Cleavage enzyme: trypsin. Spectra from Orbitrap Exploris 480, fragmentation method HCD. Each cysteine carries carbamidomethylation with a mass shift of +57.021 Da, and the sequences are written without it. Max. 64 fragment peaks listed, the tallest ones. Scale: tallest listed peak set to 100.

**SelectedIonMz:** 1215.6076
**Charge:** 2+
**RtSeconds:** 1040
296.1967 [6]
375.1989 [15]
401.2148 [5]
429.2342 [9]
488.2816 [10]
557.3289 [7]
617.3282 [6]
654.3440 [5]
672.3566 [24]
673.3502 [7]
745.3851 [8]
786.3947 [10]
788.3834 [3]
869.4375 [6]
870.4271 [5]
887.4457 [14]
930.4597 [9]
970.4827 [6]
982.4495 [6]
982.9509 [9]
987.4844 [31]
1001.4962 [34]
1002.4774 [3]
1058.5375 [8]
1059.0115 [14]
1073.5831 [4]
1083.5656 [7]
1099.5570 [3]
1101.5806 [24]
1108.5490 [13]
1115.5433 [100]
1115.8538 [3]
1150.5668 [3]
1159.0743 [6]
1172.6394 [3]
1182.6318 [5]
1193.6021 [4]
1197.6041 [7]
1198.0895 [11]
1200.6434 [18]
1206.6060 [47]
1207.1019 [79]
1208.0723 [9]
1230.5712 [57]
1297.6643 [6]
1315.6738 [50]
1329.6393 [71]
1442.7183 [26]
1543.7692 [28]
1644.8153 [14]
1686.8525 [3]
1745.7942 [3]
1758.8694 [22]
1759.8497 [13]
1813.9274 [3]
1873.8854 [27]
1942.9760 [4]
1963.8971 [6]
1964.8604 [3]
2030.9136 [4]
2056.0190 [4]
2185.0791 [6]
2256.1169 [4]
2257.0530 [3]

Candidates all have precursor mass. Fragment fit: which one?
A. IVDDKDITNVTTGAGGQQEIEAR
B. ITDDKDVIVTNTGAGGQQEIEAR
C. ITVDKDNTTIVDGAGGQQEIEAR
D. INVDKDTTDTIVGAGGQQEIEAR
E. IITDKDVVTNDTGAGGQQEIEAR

C
Series b and y, matched ions: 14 for A, 15 for B, 29 for C, 19 for D and 14 for E.

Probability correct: 99%
Interpreted peaks: 296.1967 [b3-H2O], 375.1989 [y3], 429.2342 [b4], 488.2816 [y4], 557.3289 [b5], 617.3282 [y5], 654.3440 [b6-H2O], 672.3566 [b6], 745.3851 [y6], 786.3947 [b7], 869.4375 [b8-H2O], 870.4271 [b8-NH3], 887.4457 [b8], 930.4597 [y8], 970.4827 [b9-H2O], 987.4844 [y9], 1001.4962 [y19 2+], 1059.0115 [y20 2+], 1073.5831 [a10], 1083.5656 [b10-H2O], 1101.5806 [b10], 1108.5490 [y21 2+], 1115.5433 [y11], 1150.5668 [y22-NH3 2+], 1159.0743 [y22 2+], 1182.6318 [b11-H2O], 1200.6434 [b11], 1206.6060 [p-H2O 2+], 1207.1019 [p-NH3 2+], 1230.5712 [y12], 1297.6643 [b12-H2O], 1315.6738 [b12], 1329.6393 [y13], 1442.7183 [y14], 1543.7692 [y15], 1644.8153 [y16], 1758.8694 [y17], 1873.8854 [y18], 2056.0190 [b20], 2185.0791 [b21], 2256.1169 [b22]